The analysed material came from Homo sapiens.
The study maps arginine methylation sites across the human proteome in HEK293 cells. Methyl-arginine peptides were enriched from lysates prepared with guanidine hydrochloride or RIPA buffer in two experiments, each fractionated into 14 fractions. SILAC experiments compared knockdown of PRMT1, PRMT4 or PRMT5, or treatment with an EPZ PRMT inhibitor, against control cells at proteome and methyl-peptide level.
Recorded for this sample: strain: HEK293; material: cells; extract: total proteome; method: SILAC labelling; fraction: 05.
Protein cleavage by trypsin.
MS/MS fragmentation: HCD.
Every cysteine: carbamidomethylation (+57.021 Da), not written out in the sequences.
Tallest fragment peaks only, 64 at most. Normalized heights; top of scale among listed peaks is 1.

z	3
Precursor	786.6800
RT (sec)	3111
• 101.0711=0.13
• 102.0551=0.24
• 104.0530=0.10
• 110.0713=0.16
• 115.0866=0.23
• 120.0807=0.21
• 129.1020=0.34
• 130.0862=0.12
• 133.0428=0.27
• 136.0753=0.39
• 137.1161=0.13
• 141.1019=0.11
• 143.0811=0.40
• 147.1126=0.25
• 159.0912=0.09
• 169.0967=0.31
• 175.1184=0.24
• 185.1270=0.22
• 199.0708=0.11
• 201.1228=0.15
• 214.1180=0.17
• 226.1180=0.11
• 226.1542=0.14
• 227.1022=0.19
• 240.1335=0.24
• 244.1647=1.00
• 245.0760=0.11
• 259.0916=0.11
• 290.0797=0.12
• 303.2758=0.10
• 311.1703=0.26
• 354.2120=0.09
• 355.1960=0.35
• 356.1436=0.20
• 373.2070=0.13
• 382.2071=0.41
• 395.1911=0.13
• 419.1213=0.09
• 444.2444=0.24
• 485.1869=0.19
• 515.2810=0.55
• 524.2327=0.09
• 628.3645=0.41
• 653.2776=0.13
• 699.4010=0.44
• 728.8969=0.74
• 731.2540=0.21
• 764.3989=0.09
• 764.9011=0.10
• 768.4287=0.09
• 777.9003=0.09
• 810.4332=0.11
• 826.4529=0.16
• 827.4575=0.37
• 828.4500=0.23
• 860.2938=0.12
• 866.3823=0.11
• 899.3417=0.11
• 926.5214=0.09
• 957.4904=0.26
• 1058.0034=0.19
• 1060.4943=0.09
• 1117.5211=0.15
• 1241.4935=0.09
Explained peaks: 244.1647 (y2), 515.2810 (y5), 699.4010 (y7), 628.3645 (y6), 382.2071 (b5), 143.0811 (b2), 827.4575 (y8), 355.1960 (y3-H2O), 129.1020 (y1-H2O), 169.0967 (internal-AP), 133.0428 (imm. C(cam)), 311.1703 (b4), 147.1126 (y1), 102.0551 (imm. E), 240.1335 (internal-AAP), 444.2444 (y4), 115.0866 (a2), 185.1270 (internal-AL), 731.2540 (internal-PEEEMD), 356.1436 (internal-PEE), 485.1869 (internal-PEEE), 227.1022 (internal-PE), 214.1180 (b3), 226.1542 (y2-H2O), 373.2070 (y3), 653.2776 (internal-PAPEEE), 395.1911 (internal-PAPE), 101.0711 (imm. Q), 290.0797 (internal-EC), 130.0862 (y1-NH3), 810.4332 (y8-NH3), 866.3823 (b9), 245.0760 (internal-DE), 259.0916 (internal-EE), 141.1019 (internal-AP-CO), 104.0530 (imm. M), 524.2327 (internal-PAPEE), 1241.4935 (b12), 419.1213 (internal-ECE), 354.2120 (a5)
Sequence: AAAPAPEEEMDECEQALAAEPK selected as M+1 (prob. 80%) / AAAPAPEEEMDECEQ[Deamidated]ALAAEPK (prob. 10%)
Precursor neutral mass: 2357.018 Da (M+1 peak)